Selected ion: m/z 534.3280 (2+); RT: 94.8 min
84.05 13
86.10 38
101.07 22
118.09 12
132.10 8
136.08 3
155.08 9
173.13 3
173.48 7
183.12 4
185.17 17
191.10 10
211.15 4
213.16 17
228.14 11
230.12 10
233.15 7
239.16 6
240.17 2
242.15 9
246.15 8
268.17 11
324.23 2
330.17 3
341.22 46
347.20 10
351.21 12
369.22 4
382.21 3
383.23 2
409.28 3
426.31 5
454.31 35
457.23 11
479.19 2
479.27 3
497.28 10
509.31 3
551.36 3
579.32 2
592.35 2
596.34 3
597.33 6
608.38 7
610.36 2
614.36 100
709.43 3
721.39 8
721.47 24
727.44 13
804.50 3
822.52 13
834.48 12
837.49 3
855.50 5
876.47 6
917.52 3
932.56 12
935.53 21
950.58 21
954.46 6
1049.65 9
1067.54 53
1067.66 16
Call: VLQLPGLTQV
Chance of being right: 99%
Modifications: none; Error: +2.6 ppm; Matched intensity: 71%; Cleavages seen: 8 of 9; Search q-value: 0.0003; Protein: Small ribosomal subunit protein uS7m (MRPS7, Q9Y2R9); Stretches of unproven order: V1-L2
Fragment ions:
84.05 13 immonium Q-NH3
86.10 38 immonium L/I
101.07 22 immonium Q
118.09 12 y1
132.10 8 none
136.08 3 none
155.08 9 int. PG
173.13 3 none
173.48 7 none
183.12 4 none
185.17 17 a2
191.10 10 none
211.15 4 int. LP
213.16 17 b2
228.14 11 y2-H2O
230.12 10 int. TQ
233.15 7 none
239.16 6 none
240.17 2 none
242.15 9 int. LQ
246.15 8 y2
268.17 11 int. LPG
324.23 2 none
330.17 3 y3-NH3
341.22 46 b3
347.20 10 y3
351.21 12 none
369.22 4 int. PGLT
382.21 3 none
383.23 2 none
409.28 3 none
426.31 5 a4
454.31 35 b4
457.23 11 none
479.19 2 none
479.27 3 none
497.28 10 int. PGLTQ
509.31 3 none
551.36 3 b5
579.32 2 none
592.35 2 none
596.34 3 y6-H2O
597.33 6 y6-NH3
608.38 7 b6
610.36 2 none
614.36 100 y6
709.43 3 y7-H2O
721.39 8 none
721.47 24 b7
727.44 13 y7
804.50 3 b8-H2O
822.52 13 b8
834.48 12 none
837.49 3 y8-H2O
855.50 5 y8
876.47 6 none
917.52 3 none
932.56 12 b9-H2O
935.53 21 none
950.58 21 b9
954.46 6 none
1049.65 9 none
1067.54 53 none
1067.66 16 p

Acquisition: The sample analysed here came from Homo sapiens. Conditions of this sample: run type: fraction series; strain: SK-N-MC expressing HLA-A*02:01; material: cells; health: Ewing sarcoma; treatment: untreated; extract: HLA class I peptides (bb7.2 immunoprecipitation); fraction: 10. The peptides were analyzed without enzymatic digestion. MS/MS acquired on Orbitrap Fusion.